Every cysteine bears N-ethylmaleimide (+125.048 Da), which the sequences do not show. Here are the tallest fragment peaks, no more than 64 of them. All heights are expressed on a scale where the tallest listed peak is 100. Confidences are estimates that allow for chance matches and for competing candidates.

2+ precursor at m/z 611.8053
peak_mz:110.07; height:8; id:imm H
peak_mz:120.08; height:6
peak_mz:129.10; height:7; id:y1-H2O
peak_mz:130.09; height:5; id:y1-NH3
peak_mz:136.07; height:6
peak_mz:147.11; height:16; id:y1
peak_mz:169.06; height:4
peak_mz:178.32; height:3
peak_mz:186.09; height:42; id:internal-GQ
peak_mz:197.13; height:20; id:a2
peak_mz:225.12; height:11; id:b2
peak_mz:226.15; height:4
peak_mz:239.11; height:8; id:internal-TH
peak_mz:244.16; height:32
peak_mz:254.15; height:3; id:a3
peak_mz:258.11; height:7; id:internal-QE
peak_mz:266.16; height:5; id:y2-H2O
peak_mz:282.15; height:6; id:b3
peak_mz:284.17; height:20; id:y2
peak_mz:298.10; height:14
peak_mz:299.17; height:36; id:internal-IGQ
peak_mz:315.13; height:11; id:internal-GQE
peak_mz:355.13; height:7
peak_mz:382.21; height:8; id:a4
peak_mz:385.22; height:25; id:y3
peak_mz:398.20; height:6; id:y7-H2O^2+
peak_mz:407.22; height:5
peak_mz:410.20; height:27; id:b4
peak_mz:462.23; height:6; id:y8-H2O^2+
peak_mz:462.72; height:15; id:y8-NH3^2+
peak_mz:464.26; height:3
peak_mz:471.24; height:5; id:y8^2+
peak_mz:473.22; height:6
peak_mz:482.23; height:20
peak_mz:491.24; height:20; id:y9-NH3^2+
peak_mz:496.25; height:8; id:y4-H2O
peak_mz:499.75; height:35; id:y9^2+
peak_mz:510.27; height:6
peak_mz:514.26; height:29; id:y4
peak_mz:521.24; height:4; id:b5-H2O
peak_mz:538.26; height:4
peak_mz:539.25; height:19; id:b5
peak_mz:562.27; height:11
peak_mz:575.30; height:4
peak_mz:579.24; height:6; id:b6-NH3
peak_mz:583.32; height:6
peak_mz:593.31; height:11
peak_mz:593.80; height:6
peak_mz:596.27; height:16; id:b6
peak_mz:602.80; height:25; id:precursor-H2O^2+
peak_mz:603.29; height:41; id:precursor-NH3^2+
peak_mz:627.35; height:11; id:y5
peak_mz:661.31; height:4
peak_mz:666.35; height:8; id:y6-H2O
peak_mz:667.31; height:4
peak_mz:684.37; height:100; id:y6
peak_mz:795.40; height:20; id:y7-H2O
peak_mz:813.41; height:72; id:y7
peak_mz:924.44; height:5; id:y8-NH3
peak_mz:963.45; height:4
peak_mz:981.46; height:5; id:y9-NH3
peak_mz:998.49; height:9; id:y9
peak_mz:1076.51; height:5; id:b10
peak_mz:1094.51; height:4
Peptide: (pyro)-EIGQEGLETHK
Probability: 75%
Other contenders: other [25%]
Observed mass: 1221.596 Da

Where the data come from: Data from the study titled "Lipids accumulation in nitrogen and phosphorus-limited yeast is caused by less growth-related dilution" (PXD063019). The study covers Yarrowia lipolytica and Rhodotorula toruloides. Conditions of this sample: strain: IFO0880; material: cells; method: label-free data-dependent acquisition, Orbitrap Fusion Lumos. The proteins were cleaved with trypsin. Fragmentation: HCD.